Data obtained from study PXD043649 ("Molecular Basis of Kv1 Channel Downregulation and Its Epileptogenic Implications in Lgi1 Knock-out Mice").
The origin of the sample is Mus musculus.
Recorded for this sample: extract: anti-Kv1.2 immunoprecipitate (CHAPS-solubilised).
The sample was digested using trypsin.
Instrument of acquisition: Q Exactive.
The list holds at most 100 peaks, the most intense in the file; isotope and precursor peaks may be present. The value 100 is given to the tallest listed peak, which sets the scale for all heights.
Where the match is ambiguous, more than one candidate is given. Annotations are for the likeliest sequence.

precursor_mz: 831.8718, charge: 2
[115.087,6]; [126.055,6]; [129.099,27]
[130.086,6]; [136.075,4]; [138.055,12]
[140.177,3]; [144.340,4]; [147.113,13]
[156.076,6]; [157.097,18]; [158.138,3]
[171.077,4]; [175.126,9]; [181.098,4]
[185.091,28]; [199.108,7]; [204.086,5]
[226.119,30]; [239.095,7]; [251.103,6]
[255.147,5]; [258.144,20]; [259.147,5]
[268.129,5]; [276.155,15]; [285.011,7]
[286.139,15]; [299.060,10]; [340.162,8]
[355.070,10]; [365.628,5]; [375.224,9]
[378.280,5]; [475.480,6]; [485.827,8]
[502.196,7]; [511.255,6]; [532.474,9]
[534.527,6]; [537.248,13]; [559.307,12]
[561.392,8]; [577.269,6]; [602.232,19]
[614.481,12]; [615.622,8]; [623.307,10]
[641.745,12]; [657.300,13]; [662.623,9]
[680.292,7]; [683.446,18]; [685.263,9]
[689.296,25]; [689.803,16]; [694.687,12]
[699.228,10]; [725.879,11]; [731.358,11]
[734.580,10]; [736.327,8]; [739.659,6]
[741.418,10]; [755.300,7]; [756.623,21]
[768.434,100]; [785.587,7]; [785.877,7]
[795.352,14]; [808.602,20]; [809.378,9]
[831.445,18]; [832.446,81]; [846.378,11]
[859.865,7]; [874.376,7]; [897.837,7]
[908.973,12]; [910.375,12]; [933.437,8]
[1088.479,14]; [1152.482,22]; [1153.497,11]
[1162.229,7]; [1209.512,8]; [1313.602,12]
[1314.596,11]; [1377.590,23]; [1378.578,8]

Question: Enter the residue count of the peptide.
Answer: It has 15 residues.

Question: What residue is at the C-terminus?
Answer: Lysine [K].

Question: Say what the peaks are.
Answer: 185.091 b2, 689.296 y12(2+), 1377.590 y12, 1152.482 y10, 258.144 a3, 157.097 a2, 689.803 y12(2+) iso1, 276.155 y2, 286.139 b3, 1088.479 y10-CH4SO, 795.352 y7, 147.113 y1, 657.300 y12-CH4SO(2+), 559.307 y5-CH4SO, 1313.602 y12-CH4SO, 910.375 y8, 1314.596 y12-CH4SO iso1, 731.358 y7-CH4SO, 846.378 y8-CH4SO, 623.307 y5, 375.224 y3, 340.162 PQN internal, 736.327 b7-NH3, 680.292 y12-H2O(2+), 511.255 b5, 130.086 y1-NH3, 268.129 b3-H2O, 259.147 a3 iso1

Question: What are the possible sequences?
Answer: SPTPQNQDGDTM(+15.99)VEK [99%]

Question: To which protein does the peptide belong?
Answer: Protein Aster-B (Gramd1b, Q80TI0), residues 30 to 44.

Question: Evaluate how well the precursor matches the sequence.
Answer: m/z calculated: 831.8674. Resulting error: +5.3 ppm.

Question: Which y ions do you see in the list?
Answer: y1, y2, y3, y5, y7, y8, y10 and y12.

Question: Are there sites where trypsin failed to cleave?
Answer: There are none.